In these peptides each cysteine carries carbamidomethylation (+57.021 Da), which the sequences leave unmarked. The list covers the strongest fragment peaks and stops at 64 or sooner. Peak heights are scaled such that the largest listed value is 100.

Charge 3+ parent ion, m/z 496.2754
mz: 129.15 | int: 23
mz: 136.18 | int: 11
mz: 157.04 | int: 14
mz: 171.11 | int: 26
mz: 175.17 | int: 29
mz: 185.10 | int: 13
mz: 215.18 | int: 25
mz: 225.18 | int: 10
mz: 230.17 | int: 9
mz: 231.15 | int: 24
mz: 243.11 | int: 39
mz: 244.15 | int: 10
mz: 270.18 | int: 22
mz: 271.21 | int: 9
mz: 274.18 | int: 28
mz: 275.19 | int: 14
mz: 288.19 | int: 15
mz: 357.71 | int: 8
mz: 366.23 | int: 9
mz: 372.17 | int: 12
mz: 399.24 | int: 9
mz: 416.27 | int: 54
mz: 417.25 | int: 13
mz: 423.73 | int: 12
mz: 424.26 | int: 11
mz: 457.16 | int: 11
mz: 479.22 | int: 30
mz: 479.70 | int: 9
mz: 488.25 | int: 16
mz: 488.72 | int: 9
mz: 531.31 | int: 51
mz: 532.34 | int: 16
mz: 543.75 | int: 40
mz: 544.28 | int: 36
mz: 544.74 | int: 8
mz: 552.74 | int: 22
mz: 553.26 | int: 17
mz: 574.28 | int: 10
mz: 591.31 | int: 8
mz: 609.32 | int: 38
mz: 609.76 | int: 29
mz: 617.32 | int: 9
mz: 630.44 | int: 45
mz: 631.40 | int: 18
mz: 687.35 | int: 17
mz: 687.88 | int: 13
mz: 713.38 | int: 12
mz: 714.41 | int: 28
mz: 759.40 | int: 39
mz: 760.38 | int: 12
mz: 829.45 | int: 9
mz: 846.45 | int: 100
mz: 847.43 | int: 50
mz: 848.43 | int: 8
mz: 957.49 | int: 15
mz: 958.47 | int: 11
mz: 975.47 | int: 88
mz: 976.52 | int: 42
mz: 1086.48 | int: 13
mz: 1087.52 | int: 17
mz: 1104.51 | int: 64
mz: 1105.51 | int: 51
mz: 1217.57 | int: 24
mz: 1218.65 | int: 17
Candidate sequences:
1) IGVLEESEVDKLR, probability 99%
Modifications: none
Molecular formula: C64H111N17O23
Calculated mass: 1485.8039 Da
Error: +0.3 ppm
Matched intensity: 67%
Bond coverage: 12 of 12
From protein: NAD(P) transhydrogenase subunit alpha part 1 (Tery_4705, Q10VQ6)
Organism: Trichodesmium erythraeum
Peak labels: 846.45 [y7]; 975.47 [y8]; 1104.51 [y9]; 416.27 [y3]; 531.31 [y4]; 1105.51 [y9 isotope]; 847.43 [y7 isotope]; 630.44 [y5]; 976.52 [y8 isotope]; 759.40 [y6]; 609.32 [y10++]; 479.22 [b9++]; 175.17 [y1]; 171.11 [b2]; 1217.57 [y10]; 270.18 [b3]; 552.74 [y9++]; 631.40 [y5 isotope]; 687.35 [y12++]; 1218.65 [y10 isotope]; 1087.52 [y9-NH3]; 488.25 [y8++]; 532.34 [y4 isotope]; 957.49 [y8-H2O]; 288.19 [y2]; 157.04 [y1-H2O]; 417.25 [y3 isotope]; 1086.48 [y9-H2O]; 760.38 [y6 isotope]; 423.73 [y7++]; 958.47 [y8-H2O isotope]; 399.24 [y3-NH3]; 829.45 [y7-NH3 or a8]; 591.31 [b11-H2O++]

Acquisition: Species sampled: Trichodesmium erythraeum IMS101. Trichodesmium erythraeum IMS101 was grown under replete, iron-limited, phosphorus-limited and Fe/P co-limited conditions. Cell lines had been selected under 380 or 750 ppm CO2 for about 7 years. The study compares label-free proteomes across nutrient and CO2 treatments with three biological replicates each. Conditions of this sample: strain: IMS101. Digestion enzyme: trypsin. The spectra were recorded on Orbitrap Fusion. Expect fragment mass errors of up to 0.5 m/z.